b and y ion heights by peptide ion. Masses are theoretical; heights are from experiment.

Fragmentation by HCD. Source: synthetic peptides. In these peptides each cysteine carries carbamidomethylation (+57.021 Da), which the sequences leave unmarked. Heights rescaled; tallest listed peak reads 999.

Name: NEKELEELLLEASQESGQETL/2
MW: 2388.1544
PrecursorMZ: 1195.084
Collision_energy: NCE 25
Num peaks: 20
614.314 189 b5
634.304 222 y6
743.357 150 b6
763.347 251 y7
872.400 204 b7
891.405 184 y8
978.437 503 y9
985.484 513 b8
1014.492 153 b18++
1049.475 661 y10
1079.013 347 b19++
1098.568 801 b9
1129.537 290 b20++
1178.517 651 y11
1211.652 999 b10
1291.601 460 y12
1340.694 607 b11
1404.685 199 y13
1411.731 312 b12
1498.764 54 b13

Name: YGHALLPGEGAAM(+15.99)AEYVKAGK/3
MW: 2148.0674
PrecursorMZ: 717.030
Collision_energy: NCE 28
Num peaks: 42
147.113 179 y1
204.134 169 y2
275.171 261 y3
333.203 22 y6++
358.151 373 b3
403.266 248 y4
405.219 33 b8++
429.188 262 b4
433.243 40 y8++
469.740 56 b9++
498.251 394 b10++
502.335 146 y5
506.760 177 y9++
533.769 360 b11++
542.272 554 b5
542.279 554 y10++
569.288 193 b12++
577.797 77 y11++
606.308 118 y12++
642.806 112 b13++
655.356 996 b6
665.398 253 y6
678.324 65 b14++
699.340 79 y14++
742.846 63 b15++
747.867 999 y15++
794.441 272 y7
804.409 260 y16++
824.377 57 b16++
860.951 148 y17++
865.478 496 y8
896.469 118 y18++
938.473 278 b9
993.509 55 y20++
995.495 159 b10
1012.513 242 y9
1066.532 163 b11
1083.550 214 y10
1137.569 96 b12
1154.587 29 y11
1211.609 59 y12
1494.726 57 y15

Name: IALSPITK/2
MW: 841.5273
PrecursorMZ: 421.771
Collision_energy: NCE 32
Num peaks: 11
147.113 78 y1
185.128 545 b2
229.652 17 y4++
248.160 461 y2
298.213 23 b3
361.245 49 y3
458.297 999 y4
482.297 40 b5
545.329 505 y5
658.413 823 y6
729.451 953 y7

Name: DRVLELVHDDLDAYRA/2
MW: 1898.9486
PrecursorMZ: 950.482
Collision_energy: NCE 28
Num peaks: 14
272.135 64 b2
480.257 527 y4
613.330 90 b5
708.367 379 y6
710.857 66 b12++
823.394 336 y7
825.483 105 b7
892.968 999 y15++
905.958 229 b15++
962.542 56 b8
1077.569 310 b9
1192.596 266 b10
1287.633 99 y11
1420.707 295 b12

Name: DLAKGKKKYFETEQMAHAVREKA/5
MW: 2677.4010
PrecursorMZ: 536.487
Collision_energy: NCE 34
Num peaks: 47
218.150 108 y2
229.118 474 b2
243.140 9 b5++
270.824 39 y7+++
294.503 53 y8+++
300.155 63 b3
301.685 14 y5++
337.203 71 y6++
338.183 53 y9+++
347.193 26 y3
371.235 44 b7++
380.870 19 y10+++
393.901 15 b10+++
405.733 999 y7++
423.884 15 y11+++
428.250 41 b4
435.282 66 b8++
436.915 66 b11+++
441.251 710 y8++
457.566 19 y12+++
470.598 136 b12+++
485.272 43 b5
503.294 146 y4
506.771 759 y9++
513.612 135 b13+++
516.814 38 b9++
556.298 83 b14+++
570.801 379 y10++
590.348 88 b10++
602.362 277 y5
635.322 226 y11++
646.656 19 y16+++
654.869 165 b11++
669.344 24 b17+++
673.399 530 y6
685.846 168 y12++
689.354 31 y17+++
705.393 191 b12++
750.367 76 y13++
751.060 108 y19+++
769.914 156 b13++
810.458 179 y7
823.901 43 y14++
833.944 78 b14++
881.495 130 y8
905.433 24 y15++
1012.536 25 y9

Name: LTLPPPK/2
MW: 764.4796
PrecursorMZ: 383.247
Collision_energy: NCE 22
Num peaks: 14
147.113 22 y1
215.139 362 b2
219.639 38 y4++
244.166 52 y2
276.181 131 y5++
326.705 8 y6++
328.223 9 b3
341.218 228 y3
425.276 6 b4
438.271 999 y4
522.329 7 b5
551.355 514 y5
619.381 2 b6
652.403 258 y6

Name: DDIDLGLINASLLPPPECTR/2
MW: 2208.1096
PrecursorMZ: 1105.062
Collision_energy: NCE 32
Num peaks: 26
175.119 13 y1
231.061 5 b2
276.167 7 y2
344.145 22 b3
436.197 21 y3
459.172 44 b4
572.256 21 b5
629.278 70 b6
662.293 30 y5
742.362 113 b7
759.345 77 y6
855.446 52 b8
856.398 999 y7
969.482 116 y8
969.489 116 b9
1040.526 52 b10
1082.566 35 y9
1127.558 13 b11
1169.598 62 y10
1240.635 36 y11
1240.642 36 b12
1353.726 8 b13
1354.678 70 y12
1467.762 26 y13
1580.846 3 y14
1637.868 11 y15

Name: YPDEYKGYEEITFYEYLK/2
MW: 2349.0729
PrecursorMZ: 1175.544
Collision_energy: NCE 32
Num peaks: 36
147.113 298 y1
260.197 446 y2
261.123 137 b2
376.150 251 b3
423.260 638 y3
505.193 999 b4
552.303 399 y4
573.243 10 b9++
637.764 42 b10++
668.256 487 b5
694.306 80 b11++
715.366 396 y5
744.830 106 b12++
796.351 650 b6
818.364 128 b13++
841.919 150 y13++
853.373 213 b7
862.435 242 y6
899.896 77 b14++
923.451 86 y14++
963.482 395 y7
987.972 92 y15++
1016.436 158 b8
1045.486 113 y16++
1076.566 129 y8
1094.012 268 y17++
1145.479 129 b9
1205.609 153 y9
1274.521 127 b10
1334.651 160 y10
1387.605 134 b11
1488.653 64 b12
1497.715 89 y11
1554.736 407 y12
1635.721 19 b13
1682.831 89 y13

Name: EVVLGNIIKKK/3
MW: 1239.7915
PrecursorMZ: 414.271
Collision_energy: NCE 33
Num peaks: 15
147.113 273 y1
229.118 147 b2
275.208 266 y2
315.239 40 y5++
328.187 21 b3
372.261 134 y6++
400.771 878 y7++
403.303 323 y3
457.313 999 y8++
506.848 208 y9++
516.387 528 y4
629.471 221 y5
743.514 150 y6
800.535 854 y7
913.619 162 y8

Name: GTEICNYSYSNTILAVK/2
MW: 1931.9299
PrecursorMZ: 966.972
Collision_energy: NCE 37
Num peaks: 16
147.113 793 y1
159.076 519 b2
246.181 565 y2
288.119 999 b3
317.218 778 y3
401.203 162 b4
430.302 968 y4
543.386 268 y5
644.434 137 y6
758.477 127 y7
845.509 303 y8
1008.572 210 y9
1095.604 388 y10
1258.668 162 y11
1372.711 67 y12
1532.741 49 y13

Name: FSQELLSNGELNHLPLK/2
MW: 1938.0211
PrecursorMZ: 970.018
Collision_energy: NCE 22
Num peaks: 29
147.113 42 y1
357.250 999 y3
363.166 37 b3
470.334 220 y4
482.285 18 y8++
492.209 167 b4
605.293 287 b5
607.393 96 y5
718.377 204 b6
721.436 115 y6
724.417 64 y13++
788.938 55 y14++
805.409 52 b7
834.520 97 y7
852.968 109 y15++
896.484 74 y16++
896.965 169 b16++
919.452 47 b8
963.562 51 y8
1020.584 197 y9
1105.516 22 b10
1134.627 171 y10
1218.600 38 b11
1221.659 511 y11
1334.743 288 y12
1447.827 74 y13
1469.702 110 b13
1576.869 25 y14
1582.786 400 b14

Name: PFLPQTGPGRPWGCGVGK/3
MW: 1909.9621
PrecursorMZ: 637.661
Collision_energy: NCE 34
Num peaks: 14
147.113 345 y1
204.134 248 y2
245.128 999 b2
358.213 157 b3
577.276 40 y6
614.306 46 y12++
664.830 105 y13++
728.859 61 y14++
777.386 721 y15++
833.928 117 y16++
860.408 109 y8
907.462 64 y17++
1227.605 57 y12
1328.653 77 y13

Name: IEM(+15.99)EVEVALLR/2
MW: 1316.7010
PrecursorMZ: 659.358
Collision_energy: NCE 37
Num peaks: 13
175.119 287 y1
243.134 273 b2
288.203 117 y2
390.169 113 b3
401.287 115 y3
472.324 365 y4
519.212 55 b4
571.393 456 y5
700.435 999 y6
799.504 612 y7
928.546 603 y8
1075.582 109 y9
1204.624 24 y10

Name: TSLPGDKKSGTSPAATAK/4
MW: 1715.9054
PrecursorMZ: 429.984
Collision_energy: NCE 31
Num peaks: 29
147.113 246 y1
189.087 357 b2
195.621 33 y4++
218.150 196 y2
279.666 737 y6++
302.171 25 b3
319.198 245 y3
323.182 81 y7++
390.235 452 y4
419.554 24 b13+++
461.272 431 y5
466.912 138 b15+++
472.588 999 y15+++
486.261 63 b10++
510.283 174 y16+++
539.293 68 y17+++
558.325 608 y6
573.828 65 y12++
580.301 41 b12++
631.341 35 y13++
645.357 89 y7
659.852 184 y14++
664.346 35 b14++
699.367 108 b7
699.865 72 b15++
708.378 535 y15++
803.426 35 y9
890.458 64 y10
1018.553 33 y11